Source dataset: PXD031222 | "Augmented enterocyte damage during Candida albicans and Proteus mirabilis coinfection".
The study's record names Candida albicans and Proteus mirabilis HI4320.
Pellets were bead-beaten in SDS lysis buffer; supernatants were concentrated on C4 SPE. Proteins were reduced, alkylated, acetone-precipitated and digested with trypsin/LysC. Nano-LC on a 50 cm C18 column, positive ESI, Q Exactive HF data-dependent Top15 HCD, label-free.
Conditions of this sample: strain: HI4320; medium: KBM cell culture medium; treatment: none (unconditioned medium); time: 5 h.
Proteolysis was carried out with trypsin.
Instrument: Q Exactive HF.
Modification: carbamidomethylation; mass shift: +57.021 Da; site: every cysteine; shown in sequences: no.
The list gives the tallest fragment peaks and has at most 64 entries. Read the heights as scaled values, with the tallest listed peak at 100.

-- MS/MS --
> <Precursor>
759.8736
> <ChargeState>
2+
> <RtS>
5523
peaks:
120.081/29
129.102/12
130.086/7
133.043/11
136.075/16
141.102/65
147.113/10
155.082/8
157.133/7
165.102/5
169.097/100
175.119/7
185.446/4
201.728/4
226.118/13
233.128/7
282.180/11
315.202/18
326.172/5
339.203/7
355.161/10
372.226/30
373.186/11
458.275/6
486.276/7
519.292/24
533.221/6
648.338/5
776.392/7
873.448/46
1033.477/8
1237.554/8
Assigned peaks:
147.113 y1 +K
315.202 y3 +PA
372.226 y4 +G
519.292 y5 +F
648.338 y6 +E
776.392 y8 +GA
873.448 y9 +P
1033.477 y10 +C
1237.554 y12 +GF
169.097 b2 +PA
282.180 b3 +I
339.203 b4 +G
486.276 b5 +F
129.102 y1-H2O
130.086 y1-NH3
141.102 a2
458.275 a5
155.082 int. PG
226.118 int. PGA
355.161 int. PGAE
373.186 int. FGPA
120.081 imm F
133.043 imm C(cam)
Likeliest peptide: PAIGFCPGAEFGPAK
Confidence: very strong, 99%
Close rivals: none
Modified residues: only the fixed ones | Chemical formula: C70H103N17O19S | Theoretical neutral mass: 1517.7337 Da | Error: -0.7 ppm | Protein: Lipopolysaccharide heptosyltransferase 2 (waaF, B4F131) | Residues: 181-195